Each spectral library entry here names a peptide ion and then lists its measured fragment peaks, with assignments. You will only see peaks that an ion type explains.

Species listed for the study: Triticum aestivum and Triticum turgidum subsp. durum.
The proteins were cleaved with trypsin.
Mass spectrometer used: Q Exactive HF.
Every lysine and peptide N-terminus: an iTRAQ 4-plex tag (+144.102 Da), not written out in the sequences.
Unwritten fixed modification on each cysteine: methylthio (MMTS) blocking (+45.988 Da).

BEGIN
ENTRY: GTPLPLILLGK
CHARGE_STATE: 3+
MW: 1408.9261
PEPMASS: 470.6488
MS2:
145.109 (13) = cleaved tag / 291.215 (54) = y1 / 348.235 (72) = y2 / 461.319 (50) = y3
513.314 (100) = b4 / 574.395 (18) = y4 / 723.446 (56) = b6
END
Confidence: high, 99%